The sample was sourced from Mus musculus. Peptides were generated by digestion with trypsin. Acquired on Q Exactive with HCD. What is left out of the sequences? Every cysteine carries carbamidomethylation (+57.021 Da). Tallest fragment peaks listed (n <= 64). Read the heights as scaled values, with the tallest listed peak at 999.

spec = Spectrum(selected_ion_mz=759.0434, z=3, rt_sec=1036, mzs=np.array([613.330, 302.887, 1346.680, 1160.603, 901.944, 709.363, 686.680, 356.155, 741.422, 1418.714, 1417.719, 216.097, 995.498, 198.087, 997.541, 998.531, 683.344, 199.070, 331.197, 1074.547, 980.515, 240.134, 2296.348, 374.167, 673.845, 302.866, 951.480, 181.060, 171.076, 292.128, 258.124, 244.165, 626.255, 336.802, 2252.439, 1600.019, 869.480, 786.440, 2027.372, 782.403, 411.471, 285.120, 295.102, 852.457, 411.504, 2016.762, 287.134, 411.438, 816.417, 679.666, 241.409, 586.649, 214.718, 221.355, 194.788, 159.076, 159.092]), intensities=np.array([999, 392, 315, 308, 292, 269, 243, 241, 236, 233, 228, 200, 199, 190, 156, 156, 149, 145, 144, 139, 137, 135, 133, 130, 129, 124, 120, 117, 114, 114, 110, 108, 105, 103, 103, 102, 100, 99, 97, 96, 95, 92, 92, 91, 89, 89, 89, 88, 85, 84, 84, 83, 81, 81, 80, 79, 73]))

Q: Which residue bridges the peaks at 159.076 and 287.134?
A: The interval measures 128.058 and matches glutamine (Q), residue mass 128.059.

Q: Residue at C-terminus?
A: That is lysine (K).

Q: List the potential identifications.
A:
#1 ASQNVGSDVAWYQQKPGQSPK 0.99

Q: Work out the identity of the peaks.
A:
159.076: b2+
159.092: Imm-W
244.165: y2+
287.134: b3+
331.197: y3+
613.330: y6+
673.845: y11++
709.363: y12++
741.422: y7+
816.417: y14++
852.457: y8-NH3+
869.480: y8+
980.515: y9-NH3+
997.541: y9+
1160.603: y10+
1346.680: y11+
1417.719: y12+
1418.714: y12+ 13C

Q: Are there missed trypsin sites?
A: Zero.

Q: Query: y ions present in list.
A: y2, y3, y6, y7, y8, y9, y10, y11, y12 and y14.

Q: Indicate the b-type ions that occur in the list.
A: b2 and b3.